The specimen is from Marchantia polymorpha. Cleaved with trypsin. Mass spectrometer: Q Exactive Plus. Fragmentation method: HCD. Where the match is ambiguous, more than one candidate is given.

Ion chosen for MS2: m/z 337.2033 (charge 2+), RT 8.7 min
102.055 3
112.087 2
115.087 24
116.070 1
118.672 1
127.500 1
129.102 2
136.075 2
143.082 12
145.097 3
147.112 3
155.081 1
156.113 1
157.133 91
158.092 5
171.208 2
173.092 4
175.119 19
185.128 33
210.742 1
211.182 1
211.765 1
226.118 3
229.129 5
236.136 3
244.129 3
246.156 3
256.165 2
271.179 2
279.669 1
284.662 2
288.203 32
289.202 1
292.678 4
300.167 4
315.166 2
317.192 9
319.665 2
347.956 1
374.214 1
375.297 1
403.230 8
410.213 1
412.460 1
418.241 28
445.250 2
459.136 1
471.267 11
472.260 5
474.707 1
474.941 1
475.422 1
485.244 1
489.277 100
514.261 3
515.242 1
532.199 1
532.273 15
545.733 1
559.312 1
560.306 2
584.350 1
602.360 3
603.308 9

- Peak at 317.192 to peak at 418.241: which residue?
  The gap comes to 101.049. The residue that fits is threonine (T), residue mass 101.048.

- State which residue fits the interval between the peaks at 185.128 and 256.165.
  A difference of 71.037 is observed; it matches alanine (A), residue mass 71.037.

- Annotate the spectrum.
  112.09 is immonium R-NH3, 115.09 is AA-CO internal, 143.08 is AA internal, 145.10 is AT-CO internal, 155.08 is AT-H2O internal, 157.13 is a2, 158.09 is y1-NH3, 173.09 is AT internal, 175.12 is y1, 185.13 is b2, 226.12 is ATA-H2O internal, 229.13 is y2-NH3, 236.14 is y5-H2O^2, 244.13 is ATA internal, 246.16 is y2, 256.17 is b3, 292.68 is y6-H2O^2, 300.17 is y3-NH3, 315.17 is ATAA internal, 317.19 is y3, 418.24 is y4, 471.27 is y5-H2O, 489.28 is y5, 584.35 is y6-H2O, 602.36 is y6

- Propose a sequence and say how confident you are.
  ALATAAR
Conf.: firm, 99%

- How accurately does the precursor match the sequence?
  The theoretical value, m/z 337.2032, yields a relative error of +0.3 ppm.